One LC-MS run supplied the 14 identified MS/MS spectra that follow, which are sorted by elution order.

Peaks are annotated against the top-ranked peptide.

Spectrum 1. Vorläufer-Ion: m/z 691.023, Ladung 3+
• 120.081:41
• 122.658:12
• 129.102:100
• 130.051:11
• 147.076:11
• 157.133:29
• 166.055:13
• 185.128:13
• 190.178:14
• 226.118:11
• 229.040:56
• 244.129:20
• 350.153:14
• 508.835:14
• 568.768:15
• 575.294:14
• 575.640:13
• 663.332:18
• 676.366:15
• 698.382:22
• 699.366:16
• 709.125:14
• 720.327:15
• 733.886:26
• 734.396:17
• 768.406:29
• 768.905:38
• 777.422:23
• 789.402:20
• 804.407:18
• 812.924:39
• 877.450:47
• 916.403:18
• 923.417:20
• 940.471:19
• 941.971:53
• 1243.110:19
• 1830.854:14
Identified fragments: 698.38 (b13^2+), 733.89 (b14^2+ +A), 777.42 (b15^2+ +S), 812.92 (b16^2+ +A), 877.45 (b17^2+ +E), 941.97 (b18^2+ +E), 226.12 (b2-NH3), 768.41 (b15-H2O^2+), 768.91 (b15-NH3^2+), 804.41 (b16-NH3^2+)
ID: KNQAAIQGRPPYAASAEEVA
P(correct): 0.90
Lower-ranked matches: nothing close
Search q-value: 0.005; Measured neutral mass: 2070.047 Da

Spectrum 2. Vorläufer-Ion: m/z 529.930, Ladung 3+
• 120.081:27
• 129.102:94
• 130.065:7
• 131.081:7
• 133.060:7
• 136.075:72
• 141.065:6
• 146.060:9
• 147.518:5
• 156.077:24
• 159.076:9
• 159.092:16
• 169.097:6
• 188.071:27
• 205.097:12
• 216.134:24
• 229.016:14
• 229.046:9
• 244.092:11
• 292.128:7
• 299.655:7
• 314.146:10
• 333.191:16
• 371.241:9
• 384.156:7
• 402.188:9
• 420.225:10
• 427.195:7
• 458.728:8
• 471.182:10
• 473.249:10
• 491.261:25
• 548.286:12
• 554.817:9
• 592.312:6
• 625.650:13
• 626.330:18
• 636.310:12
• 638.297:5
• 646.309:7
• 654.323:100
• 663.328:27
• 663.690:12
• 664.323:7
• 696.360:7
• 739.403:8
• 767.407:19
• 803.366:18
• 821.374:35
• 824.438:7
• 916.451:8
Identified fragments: 205.10 (y1 +W), 333.19 (y2 +K), 420.23 (y3 +S), 548.29 (y4 +Q), 821.37 (y7 +GTD), 491.26 (b5), 654.32 (b6 +Y), 767.41 (b7 +L), 824.44 (b8 +G), 803.37 (y7-H2O), 402.19 (y7-H2O^2+), 916.45 (y8-H2O), 458.73 (y8-H2O^2+), 473.25 (b5-H2O), 636.31 (b6-H2O), 626.33 (a6), 131.08 (GT-CO internal), 141.07 (GT-H2O internal), 159.08 (GT internal), 216.13 (SK internal), 244.09 (DQ internal), 292.13 (FSG internal), 120.08 (F immonium), 136.08 (Y immonium), 159.09 (W immonium)
ID: KAFSGYLGTDQSKW
P(correct): 0.99
Lower-ranked matches: nothing close
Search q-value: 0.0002; Measured neutral mass: 1586.768 Da

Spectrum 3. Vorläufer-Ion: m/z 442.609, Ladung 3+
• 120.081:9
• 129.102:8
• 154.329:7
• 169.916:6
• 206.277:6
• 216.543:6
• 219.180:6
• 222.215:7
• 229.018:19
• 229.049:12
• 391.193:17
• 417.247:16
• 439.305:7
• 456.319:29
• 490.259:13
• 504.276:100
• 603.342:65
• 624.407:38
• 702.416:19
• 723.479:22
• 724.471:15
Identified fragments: 417.25 (y3 +ERL), 504.28 (y4 +S), 603.34 (y5 +V), 702.42 (y6 +V), 456.32 (b4), 624.41 (b6 +PA), 723.48 (b7 +V)
ID: KLITPAVVSERL
P(correct): 0.90
Lower-ranked matches: nothing close
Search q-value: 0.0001; Measured neutral mass: 1324.805 Da

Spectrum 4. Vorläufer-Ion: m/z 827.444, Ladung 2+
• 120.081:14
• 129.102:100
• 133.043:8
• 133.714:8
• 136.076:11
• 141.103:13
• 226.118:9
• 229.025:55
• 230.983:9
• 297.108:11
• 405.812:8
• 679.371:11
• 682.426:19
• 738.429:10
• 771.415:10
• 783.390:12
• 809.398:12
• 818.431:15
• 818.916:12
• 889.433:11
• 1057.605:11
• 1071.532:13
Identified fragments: 297.11 (y2 +YD), 1071.53 (y9), 682.43 (b6), 1057.61 (b9 +LFD), 818.43 (parent-H2O^2+), 818.92 (parent-NH3^2+), 120.08 (F immonium), 136.08 (Y immonium)
ID: KLNNLVLFDKATYD
P(correct): 0.90
Lower-ranked matches: nothing close
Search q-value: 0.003; Measured neutral mass: 1652.873 Da

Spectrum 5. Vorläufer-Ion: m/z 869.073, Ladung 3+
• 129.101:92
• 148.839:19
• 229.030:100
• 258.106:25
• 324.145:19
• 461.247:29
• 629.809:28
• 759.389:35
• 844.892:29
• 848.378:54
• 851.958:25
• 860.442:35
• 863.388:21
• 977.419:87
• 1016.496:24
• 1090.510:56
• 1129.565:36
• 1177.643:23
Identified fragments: 461.25 (y4), 848.38 (y7 +EEE), 977.42 (y8 +E), 1090.51 (y9 +L), 759.39 (b6), 1016.50 (b8 +QE), 1129.57 (b9 +L), 629.81 (b10^2+ +E), 863.39 (parent-NH3^3+)
ID: KM[Oxidation]QQNIQELEEQLEEEESARQ
P(correct): 0.90
Lower-ranked matches: nothing close
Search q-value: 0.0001; Measured neutral mass: 2604.197 Da

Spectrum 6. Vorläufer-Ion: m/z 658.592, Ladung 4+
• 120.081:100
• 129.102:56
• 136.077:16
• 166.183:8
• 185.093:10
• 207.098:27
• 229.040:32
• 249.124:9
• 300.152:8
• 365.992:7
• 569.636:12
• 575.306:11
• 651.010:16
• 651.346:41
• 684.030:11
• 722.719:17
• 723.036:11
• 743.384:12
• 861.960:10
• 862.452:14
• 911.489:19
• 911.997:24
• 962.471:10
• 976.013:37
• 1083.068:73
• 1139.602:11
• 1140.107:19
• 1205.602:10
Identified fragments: 207.10 (y2 +TS), 861.96 (b15^2+), 911.49 (b16^2+ +V), 976.01 (b17^2+ +E), 651.01 (b17^3+), 684.03 (b18^3+ +V), 1083.07 (b19^2+ +D), 1139.60 (b20^2+ +L), 249.12 (FT internal), 120.08 (F immonium), 912.00 (b16^2+ iso1), 1140.11 (b20^2+ iso1)
ID: KIHAREIFDSRGNPTVEVDLFTS
P(correct): 0.90
Lower-ranked matches: nothing close
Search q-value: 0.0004; Measured neutral mass: 2630.339 Da

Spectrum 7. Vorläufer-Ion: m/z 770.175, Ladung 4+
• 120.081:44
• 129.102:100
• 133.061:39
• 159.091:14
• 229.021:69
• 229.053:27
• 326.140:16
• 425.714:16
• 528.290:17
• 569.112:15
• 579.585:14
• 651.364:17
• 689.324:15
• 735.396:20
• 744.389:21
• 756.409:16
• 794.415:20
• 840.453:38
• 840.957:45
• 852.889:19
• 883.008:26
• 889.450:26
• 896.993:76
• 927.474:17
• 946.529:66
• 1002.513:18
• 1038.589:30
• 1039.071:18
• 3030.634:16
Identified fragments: 133.06 (y1 +N), 889.45 (y9), 1002.51 (y10 +L), 528.29 (b4), 840.45 (b14^2+), 896.99 (b15^2+ +I), 946.53 (b16^2+ +V), 1038.59 (b18^2+ +IA), 159.09 (W immonium), 840.96 (b14^2+ iso1)
ID: KNWVKELQRQASPNIVIALSGNKADLAN
P(correct): 0.90
Lower-ranked matches: nothing close
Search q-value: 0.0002; Measured neutral mass: 3076.671 Da

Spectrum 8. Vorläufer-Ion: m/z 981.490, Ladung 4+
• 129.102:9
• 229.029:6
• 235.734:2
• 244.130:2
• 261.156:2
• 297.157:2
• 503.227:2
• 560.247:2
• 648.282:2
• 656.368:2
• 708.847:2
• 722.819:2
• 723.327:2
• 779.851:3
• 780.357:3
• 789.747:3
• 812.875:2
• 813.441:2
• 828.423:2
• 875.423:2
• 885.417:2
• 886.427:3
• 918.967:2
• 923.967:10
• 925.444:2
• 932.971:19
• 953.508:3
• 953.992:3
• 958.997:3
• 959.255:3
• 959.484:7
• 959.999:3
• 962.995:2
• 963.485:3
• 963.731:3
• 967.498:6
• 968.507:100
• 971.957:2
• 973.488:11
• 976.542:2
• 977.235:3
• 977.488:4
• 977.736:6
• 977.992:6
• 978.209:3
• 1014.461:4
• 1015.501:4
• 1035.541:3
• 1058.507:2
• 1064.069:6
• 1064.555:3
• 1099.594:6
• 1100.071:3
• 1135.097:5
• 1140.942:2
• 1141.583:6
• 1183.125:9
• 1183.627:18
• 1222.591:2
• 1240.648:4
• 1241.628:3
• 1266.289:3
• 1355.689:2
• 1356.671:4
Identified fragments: 261.16 (y3 +GKG), 648.28 (y6 +EEE), 1183.13 (y22^2+), 1355.69 (y25^2+ +C[Carbamidomethyl]AN), 244.13 (b2 +KD), 503.23 (b4 +C[Carbamidomethyl]V), 560.25 (b5 +G), 885.42 (b8 +PEV), 1014.46 (b9 +E), 722.82 (b13^2+), 779.85 (b14^2+ +N), 977.24 (parent-NH3^4+), 723.33 (b13^2+ iso1), 780.36 (b14^2+ iso1), 886.43 (b8 iso1), 977.49 (parent-NH3^4+ iso1), 977.74 (parent-NH3^4+ iso2), 977.99 (parent-NH3^4+ iso3), 1183.63 (y22^2+ iso1)
ID: KDC[Carbamidomethyl]VGPEVEKAC[Carbamidomethyl]ANPAAGSVILLENLRFHVEEEGKG
P(correct): 0.90
Lower-ranked matches: nothing close
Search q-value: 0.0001; Measured neutral mass: 3921.931 Da

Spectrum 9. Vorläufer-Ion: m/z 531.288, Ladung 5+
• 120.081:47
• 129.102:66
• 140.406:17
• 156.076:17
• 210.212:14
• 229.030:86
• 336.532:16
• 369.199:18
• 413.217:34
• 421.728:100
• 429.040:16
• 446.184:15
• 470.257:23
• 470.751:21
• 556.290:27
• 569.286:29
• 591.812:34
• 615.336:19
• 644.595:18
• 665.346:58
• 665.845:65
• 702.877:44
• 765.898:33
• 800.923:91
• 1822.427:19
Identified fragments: 369.20 (y3 +HRG), 556.29 (y9^2+), 591.81 (y10^2+ +A), 665.35 (y11^2+ +F), 800.92 (y14^2+ +ASI), 421.73 (b8^2+), 470.26 (b9^2+ +P), 413.22 (b8-NH3^2+), 120.08 (F immonium), 665.85 (y11^2+ iso1)
ID: KGRPTSTNPIASIFAWTRGLEHRG
P(correct): 0.90
Lower-ranked matches: nothing close
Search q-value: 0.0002; Measured neutral mass: 2651.404 Da

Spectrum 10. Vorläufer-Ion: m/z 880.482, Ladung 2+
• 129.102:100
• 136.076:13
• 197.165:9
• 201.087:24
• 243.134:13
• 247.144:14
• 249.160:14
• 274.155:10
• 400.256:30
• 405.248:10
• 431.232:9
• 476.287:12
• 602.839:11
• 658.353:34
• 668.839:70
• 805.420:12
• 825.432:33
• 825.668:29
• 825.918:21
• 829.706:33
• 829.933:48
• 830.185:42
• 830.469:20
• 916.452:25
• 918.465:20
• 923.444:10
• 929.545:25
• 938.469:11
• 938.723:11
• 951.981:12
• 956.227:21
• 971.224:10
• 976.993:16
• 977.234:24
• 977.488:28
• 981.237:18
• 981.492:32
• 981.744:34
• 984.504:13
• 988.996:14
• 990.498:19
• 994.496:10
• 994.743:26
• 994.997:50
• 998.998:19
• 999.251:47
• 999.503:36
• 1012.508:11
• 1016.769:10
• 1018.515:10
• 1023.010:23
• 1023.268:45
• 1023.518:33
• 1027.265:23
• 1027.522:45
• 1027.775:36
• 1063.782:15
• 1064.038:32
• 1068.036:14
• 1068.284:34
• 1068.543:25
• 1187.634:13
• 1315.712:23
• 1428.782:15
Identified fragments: 400.26 (b4), 830.47 (b8), 929.55 (b9 +V), 1187.63 (b12 +GSN), 658.35 (b13^2+ +Q), 1428.78 (b14 +L), 201.09 (y2-H2O)
ID: KASIPFSVVGSNQLIEA
P(correct): 0.90
Lower-ranked matches: nothing close
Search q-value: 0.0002; Measured neutral mass: 1758.949 Da

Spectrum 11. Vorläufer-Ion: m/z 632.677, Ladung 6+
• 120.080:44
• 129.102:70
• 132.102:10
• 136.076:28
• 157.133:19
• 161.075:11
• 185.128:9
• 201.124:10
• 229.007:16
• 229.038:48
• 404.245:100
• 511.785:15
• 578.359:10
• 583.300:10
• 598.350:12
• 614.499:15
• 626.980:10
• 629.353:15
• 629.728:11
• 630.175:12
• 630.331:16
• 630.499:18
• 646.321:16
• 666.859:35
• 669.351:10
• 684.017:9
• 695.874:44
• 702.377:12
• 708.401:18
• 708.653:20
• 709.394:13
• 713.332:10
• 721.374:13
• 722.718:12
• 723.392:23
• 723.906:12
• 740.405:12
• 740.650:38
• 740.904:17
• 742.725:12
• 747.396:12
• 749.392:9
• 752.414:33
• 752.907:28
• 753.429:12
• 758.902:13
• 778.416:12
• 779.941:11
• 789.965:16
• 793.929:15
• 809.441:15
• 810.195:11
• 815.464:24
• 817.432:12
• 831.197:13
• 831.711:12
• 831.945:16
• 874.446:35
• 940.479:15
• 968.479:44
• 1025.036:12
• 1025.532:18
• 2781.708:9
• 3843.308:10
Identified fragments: 695.87 (y12^2+), 752.41 (y13^2+ +L), 874.45 (y15^2+ +DE), 583.30 (y15^3+), 626.98 (y16^3+ +M), 968.48 (y17^2+ +G), 1025.04 (y18^2+ +L), 721.37 (y19^3+ +I), 598.35 (b5), 666.86 (b11^2+), 723.39 (b12^2+ +I), 779.94 (b13^2+ +I), 815.46 (b14^2+ +A), 136.08 (Y immonium), 1025.53 (y18^2+ iso1)
ID: KILQDYKSLQDIIAILGMDELSEEDKLTVSRAR
P(correct): 0.90
Lower-ranked matches: nothing close
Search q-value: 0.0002; Measured neutral mass: 3790.018 Da

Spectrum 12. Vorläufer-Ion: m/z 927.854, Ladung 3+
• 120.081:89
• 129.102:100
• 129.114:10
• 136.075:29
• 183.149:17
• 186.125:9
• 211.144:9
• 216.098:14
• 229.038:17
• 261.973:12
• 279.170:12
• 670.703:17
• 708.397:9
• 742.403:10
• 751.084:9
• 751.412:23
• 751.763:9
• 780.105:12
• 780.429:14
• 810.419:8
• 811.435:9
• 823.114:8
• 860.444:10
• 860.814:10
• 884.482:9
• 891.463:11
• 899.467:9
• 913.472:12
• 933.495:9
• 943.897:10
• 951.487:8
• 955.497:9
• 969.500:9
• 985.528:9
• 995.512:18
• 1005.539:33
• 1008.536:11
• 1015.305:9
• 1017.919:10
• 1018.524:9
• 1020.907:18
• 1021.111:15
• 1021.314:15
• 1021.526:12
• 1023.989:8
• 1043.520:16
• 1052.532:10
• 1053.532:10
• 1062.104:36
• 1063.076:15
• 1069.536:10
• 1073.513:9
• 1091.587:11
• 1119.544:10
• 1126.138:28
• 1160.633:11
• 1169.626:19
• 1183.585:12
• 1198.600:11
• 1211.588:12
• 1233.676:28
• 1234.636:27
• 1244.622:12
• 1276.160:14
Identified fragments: 884.48 (b15^2+), 1005.54 (b17^2+ +IE), 1062.10 (b18^2+ +L), 1126.14 (b19^2+ +Q), 1169.63 (b20^2+ +S), 1233.68 (b21^2+ +Q), 1160.63 (b20-H2O^2+), 129.11 (R immonium)
ID: KSEITELRRNVQALEIELQSQLAL
P(correct): 0.90
Lower-ranked matches: nothing close
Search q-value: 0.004; Measured neutral mass: 2780.540 Da

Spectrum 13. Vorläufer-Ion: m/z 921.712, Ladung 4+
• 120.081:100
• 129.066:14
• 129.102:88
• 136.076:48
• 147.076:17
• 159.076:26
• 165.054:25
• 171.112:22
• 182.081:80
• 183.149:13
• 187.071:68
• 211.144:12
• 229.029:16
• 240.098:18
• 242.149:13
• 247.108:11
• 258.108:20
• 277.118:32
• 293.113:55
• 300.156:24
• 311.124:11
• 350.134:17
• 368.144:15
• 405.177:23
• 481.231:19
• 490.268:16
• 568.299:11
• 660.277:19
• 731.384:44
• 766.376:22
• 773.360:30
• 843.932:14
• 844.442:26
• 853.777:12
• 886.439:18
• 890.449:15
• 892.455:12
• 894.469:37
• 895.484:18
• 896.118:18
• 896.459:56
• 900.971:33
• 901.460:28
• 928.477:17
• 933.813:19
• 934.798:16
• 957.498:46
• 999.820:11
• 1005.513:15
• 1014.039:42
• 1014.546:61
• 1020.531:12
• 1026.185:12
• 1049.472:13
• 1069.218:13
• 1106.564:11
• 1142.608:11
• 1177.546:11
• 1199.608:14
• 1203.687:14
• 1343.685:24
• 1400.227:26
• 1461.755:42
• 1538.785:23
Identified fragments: 182.08 (y1 +Y), 311.12 (y2 +E), 368.14 (y3 +G), 481.23 (y4 +L), 490.27 (b4), 766.38 (b6 +EF), 894.47 (b7 +K), 1203.69 (b10 +PLV), 1461.76 (b12 +EE), 731.38 (b12^2+), 843.93 (b14^2+ +PQ), 900.97 (b15^2+ +N), 957.50 (b16^2+ +L), 1014.04 (b17^2+ +I), 1343.69 (b22^2+), 896.12 (b22^3+), 1400.23 (b23^2+ +L), 933.81 (b23^3+), 293.11 (y2-H2O), 350.13 (y3-H2O), 211.14 (b2-NH3), 892.46 (b15-NH3^2+), 159.08 (GE-CO internal), 171.11 (LG internal), 187.07 (GE internal), 240.10 (EQ-H2O internal), 242.15 (QL internal), 258.11 (EQ internal), 277.12 (EF internal), 300.16 (LGE internal), 405.18 (FEQ internal), 568.30 (PLVEE internal), 120.08 (F immonium), 136.08 (Y immonium), 896.46 (b22^3+ iso1), 1014.55 (b17^2+ iso1)
ID: KVFDEFKPLVEEPQNLIKQNC[Carbamidomethyl]ELFEQLGEY
P(correct): 0.99
Lower-ranked matches: nothing close
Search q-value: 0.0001; Measured neutral mass: 3682.819 Da

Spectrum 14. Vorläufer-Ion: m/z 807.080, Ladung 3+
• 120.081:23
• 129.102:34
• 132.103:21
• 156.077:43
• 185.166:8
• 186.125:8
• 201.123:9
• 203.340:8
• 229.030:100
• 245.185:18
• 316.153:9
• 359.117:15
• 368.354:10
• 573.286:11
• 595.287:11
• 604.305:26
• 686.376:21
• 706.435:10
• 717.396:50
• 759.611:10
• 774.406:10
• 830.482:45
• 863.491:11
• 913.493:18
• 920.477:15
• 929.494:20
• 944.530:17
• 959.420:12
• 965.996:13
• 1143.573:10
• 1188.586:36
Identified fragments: 132.10 (y1 +L), 245.19 (y2 +L), 604.31 (b5), 717.40 (b6 +L), 830.48 (b7 +L), 944.53 (b8 +N), 1188.59 (b10 +ED), 120.08 (b2-H2O^2+), 316.15 (DSL internal)
ID: KQEAFLLNEDLGDSLDSVEALL
P(correct): 0.90
Lower-ranked matches: nothing close
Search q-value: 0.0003; Measured neutral mass: 2418.218 Da

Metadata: Organism of origin: Homo sapiens. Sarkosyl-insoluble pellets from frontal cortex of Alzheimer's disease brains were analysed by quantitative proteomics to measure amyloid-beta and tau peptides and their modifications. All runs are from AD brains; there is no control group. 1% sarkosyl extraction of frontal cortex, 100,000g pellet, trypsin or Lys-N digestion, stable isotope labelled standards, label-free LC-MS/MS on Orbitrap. Protein digestion was performed with Lys-N. The spectra come from Orbitrap Eclipse, and fragmentation was by HCD.